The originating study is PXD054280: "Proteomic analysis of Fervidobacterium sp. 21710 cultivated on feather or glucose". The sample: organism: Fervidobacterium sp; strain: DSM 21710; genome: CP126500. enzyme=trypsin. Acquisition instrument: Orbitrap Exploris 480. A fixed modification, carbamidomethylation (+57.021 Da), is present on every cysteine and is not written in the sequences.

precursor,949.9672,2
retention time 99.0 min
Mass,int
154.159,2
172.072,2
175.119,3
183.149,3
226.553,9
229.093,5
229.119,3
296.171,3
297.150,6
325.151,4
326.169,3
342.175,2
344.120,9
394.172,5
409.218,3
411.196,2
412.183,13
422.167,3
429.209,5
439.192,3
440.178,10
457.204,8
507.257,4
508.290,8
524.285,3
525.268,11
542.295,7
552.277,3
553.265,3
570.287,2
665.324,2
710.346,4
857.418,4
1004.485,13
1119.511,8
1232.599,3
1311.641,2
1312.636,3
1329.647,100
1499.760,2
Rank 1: LDGNGIPLDFFSDVYAR
Match confidence: 99%
Competing matches: none in contention
Modifications: none | Elemental formula: C87H127N21O27 | Error: -0.6 ppm | Observed mass: 1897.920 Da | Order not shown by the fragments: L1-D2, G3-N4, S12-D13, Y15-A16
Fragment annotation:
1329.65 y11
1004.49 y8
440.18 b5-NH3
344.12 int(DGNG)
457.20 b5
508.29 y4
1119.51 y9
542.30 a6
429.21 a5
229.09 int(GNG)
857.42 y7
710.35 y6
439.19 b5-H2O
175.12 y1
326.17 int(PLD)
553.27 b6-NH3
552.28 b6-H2O
409.22 y3
229.12 b2
1312.64 y11-NH3
1232.60 y10
172.07 int(GN)
1499.76 y13
665.32 y11^2
570.29 b6
342.18 int(GNGI)
1311.64 y11-H2O